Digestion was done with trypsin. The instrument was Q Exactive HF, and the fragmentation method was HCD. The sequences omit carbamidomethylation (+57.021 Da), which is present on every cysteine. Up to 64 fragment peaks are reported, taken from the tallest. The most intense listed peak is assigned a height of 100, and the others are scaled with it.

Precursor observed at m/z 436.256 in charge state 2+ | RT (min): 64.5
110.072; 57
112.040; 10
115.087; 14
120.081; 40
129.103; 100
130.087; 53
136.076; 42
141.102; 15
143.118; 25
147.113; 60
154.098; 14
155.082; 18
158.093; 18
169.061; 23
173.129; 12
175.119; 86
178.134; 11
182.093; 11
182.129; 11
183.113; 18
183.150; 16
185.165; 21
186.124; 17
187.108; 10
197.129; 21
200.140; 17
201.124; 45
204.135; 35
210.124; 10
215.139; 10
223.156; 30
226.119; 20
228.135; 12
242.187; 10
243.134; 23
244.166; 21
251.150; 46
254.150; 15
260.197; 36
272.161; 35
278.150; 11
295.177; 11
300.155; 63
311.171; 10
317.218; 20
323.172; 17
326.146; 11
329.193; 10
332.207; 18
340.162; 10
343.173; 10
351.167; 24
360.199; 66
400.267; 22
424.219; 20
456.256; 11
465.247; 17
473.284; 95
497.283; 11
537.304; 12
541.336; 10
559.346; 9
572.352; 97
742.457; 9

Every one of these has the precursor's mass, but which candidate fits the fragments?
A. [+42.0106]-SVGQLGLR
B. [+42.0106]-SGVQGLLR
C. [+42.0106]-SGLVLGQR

C.

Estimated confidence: 99%
Assignments: 158.093 = y(1)-NH3, 169.061 = b(2)-H2O, 175.119 = y(1), 272.161 = a(3), 300.155 = b(3), 343.173 = y(3)-NH3, 360.199 = y(3), 456.256 = y(4)-NH3, 473.284 = y(4), 572.352 = y(5), 742.457 = y(7)